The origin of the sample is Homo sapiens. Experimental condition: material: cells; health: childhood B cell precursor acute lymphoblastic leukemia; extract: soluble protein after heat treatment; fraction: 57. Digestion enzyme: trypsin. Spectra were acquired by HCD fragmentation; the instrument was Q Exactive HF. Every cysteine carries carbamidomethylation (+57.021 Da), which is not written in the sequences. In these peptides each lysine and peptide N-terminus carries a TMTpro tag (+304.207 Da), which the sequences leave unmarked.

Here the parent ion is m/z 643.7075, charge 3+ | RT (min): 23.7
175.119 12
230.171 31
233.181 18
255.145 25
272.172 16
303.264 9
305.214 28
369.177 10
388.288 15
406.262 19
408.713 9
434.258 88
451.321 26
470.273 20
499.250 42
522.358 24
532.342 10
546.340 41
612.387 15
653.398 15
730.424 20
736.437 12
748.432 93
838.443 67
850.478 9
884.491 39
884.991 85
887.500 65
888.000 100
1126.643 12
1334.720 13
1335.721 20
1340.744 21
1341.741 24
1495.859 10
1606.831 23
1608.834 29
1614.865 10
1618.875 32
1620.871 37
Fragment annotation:
175.119,y1
272.172,y2
470.273,y4
838.443,y7
1495.859,y10
748.432,y10++
434.258,b1
546.340,b4++
730.424,b7++
255.145,y2-NH3
406.262,a1
369.177,internal-PE[+14.0157]Q
305.214,tag ion
Putative peptide: EPQKPE[+14.0157]QPTPR (85%); else another sequence or form (15%)
Precursor error: +1.6 ppm; Backbone bonds with an ion: 5 of 10; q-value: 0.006; Observed mass: 1928.101 Da; Stretches of unproven order: P2-K4, P5-Q7, P8-T9